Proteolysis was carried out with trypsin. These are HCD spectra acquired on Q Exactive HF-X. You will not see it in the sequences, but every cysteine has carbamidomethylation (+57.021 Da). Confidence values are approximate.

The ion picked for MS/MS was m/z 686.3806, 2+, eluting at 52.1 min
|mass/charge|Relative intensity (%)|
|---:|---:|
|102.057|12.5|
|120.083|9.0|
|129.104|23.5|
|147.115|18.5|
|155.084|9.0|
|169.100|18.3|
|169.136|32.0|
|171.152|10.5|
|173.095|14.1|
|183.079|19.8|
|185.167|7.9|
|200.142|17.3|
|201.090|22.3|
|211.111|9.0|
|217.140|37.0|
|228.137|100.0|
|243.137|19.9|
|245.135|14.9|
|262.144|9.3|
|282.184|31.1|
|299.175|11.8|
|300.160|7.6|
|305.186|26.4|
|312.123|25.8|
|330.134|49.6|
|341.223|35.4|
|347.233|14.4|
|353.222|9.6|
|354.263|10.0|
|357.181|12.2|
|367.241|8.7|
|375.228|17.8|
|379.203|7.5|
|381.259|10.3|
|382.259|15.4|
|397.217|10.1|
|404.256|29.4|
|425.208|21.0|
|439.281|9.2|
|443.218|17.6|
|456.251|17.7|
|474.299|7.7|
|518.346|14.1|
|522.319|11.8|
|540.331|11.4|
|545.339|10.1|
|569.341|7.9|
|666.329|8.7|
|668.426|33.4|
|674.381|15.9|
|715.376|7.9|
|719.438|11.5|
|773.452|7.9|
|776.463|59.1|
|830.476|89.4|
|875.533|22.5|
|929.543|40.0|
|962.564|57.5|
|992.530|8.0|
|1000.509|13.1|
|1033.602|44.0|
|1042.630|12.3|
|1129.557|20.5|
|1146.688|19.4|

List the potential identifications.
EAELVGVEAVIDK
Reliability: 0.99
Other possibilities: none

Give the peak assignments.
102.057 [a1], 129.104 [y1-H2O], 147.115 [y1], 173.095 [a2], 183.079 [b2-H2O], 201.090 [b2], 262.144 [y2], 300.160 [int(VEA)], 312.123 [b3-H2O], 330.134 [b3], 357.181 [int(GVEA)], 375.228 [y3], 425.208 [b4-H2O], 443.218 [b4], 474.299 [y4], 545.339 [y5], 674.381 [y6], 773.452 [y7], 830.476 [y8], 929.543 [y9], 1042.630 [y10]

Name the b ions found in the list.
b2, b3 and b4.

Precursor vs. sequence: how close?
The mass error is +12.6 ppm, as the calculated m/z is 686.3719.

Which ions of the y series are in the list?
y1, y2, y3, y4, y5, y6, y7, y8, y9 and y10.

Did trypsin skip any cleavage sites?
Zero missed sites.